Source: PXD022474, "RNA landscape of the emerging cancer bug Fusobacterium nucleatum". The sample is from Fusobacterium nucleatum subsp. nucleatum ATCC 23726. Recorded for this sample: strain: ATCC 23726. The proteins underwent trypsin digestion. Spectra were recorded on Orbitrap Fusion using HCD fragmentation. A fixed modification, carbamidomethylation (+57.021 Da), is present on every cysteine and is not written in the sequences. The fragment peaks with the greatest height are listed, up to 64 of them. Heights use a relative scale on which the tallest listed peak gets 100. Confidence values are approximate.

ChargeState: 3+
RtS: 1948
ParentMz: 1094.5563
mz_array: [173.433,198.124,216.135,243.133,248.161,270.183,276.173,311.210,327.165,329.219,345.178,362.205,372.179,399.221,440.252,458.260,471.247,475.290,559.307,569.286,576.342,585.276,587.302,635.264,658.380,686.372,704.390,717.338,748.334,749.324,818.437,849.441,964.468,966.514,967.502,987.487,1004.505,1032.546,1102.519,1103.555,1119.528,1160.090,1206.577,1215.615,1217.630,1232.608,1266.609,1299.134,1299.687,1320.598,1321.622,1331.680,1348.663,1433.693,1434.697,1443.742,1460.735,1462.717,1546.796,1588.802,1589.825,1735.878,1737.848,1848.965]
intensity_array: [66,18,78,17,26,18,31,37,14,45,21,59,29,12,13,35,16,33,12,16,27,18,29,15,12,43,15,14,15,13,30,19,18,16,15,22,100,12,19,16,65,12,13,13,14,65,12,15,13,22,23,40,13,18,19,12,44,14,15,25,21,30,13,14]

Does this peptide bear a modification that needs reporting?
Negative.

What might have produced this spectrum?
SKLEEVYDNQNIIFKEVLDGENQTLNTK, very high

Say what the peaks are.
248.161: y2; 362.205: y3; 475.290: y4; 576.342: y5; 704.390: y6; 818.437: y7; 1004.505: y9; 1119.528: y10; 1232.608: y11; 1331.680: y12; 1460.735: y13; 1588.802: y14; 1735.878: y15; 1848.965: y16; 216.135: b2; 329.219: b3; 458.260: b4; 587.302: b5; 686.372: b6; 849.441: b7; 964.468: b8; 1206.577: b10; 1320.598: b11; 1433.693: b12; 717.338: b12++; 1546.796: b13; 345.178: y3-NH3; 559.307: y5-NH3; 987.487: y9-NH3; 1102.519: y10-NH3; 198.124: b2-H2O; 311.210: b3-H2O; 440.252: b4-H2O; 569.286: b5-H2O; 658.380: a6; 243.133: internal-LE; 276.173: internal-FK; 372.179: internal-LEE; 471.247: internal-LEEV; 1434.697: b12 M+1